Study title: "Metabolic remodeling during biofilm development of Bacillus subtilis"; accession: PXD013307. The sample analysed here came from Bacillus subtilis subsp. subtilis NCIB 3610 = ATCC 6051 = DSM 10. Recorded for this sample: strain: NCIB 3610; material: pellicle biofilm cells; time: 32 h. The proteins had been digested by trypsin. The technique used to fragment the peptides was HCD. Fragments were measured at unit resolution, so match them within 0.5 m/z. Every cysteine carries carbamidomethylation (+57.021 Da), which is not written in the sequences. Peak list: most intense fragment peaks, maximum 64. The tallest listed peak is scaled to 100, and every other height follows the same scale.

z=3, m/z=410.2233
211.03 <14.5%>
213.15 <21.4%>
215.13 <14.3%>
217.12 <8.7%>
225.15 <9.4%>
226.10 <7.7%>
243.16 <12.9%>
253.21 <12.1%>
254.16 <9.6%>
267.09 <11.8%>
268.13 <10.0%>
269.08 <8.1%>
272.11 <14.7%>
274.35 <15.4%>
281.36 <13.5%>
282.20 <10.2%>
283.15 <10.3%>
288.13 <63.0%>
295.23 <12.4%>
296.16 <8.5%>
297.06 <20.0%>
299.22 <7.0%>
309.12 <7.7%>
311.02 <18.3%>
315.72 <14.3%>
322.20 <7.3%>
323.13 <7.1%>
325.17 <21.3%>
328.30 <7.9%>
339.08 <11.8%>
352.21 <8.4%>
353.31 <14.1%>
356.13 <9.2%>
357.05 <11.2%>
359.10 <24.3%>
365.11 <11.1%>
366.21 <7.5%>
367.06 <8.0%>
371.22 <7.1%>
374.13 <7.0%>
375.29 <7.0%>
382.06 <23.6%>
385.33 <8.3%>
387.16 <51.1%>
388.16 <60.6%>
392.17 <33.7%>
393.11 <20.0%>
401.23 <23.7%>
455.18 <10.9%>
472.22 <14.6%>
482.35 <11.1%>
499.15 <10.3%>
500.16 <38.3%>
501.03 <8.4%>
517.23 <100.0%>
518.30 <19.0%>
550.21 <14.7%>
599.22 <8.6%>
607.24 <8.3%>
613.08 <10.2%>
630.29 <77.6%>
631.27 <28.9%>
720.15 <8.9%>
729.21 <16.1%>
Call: DGDVLVLENVR
Confidence: 99%
PTMs: none
Molecular formula: C52H89N15O19
Theoretical neutral mass: 1227.6459 Da
Precursor mass error: +1.8 ppm
Cleavages seen: 6 of 10
Species: Bacillus subtilis
Observed mass: 1227.648 Da
Labelled peaks:
388.16 → y3
517.23 → y4
630.29 → y5
315.72 → y5^2
365.11 → y6^2
288.13 → b3
387.16 → b4
500.16 → b5
599.22 → b6
371.22 → y3-NH3
501.03 → b5 isotope
518.30 → y4 isotope
631.27 → y5 isotope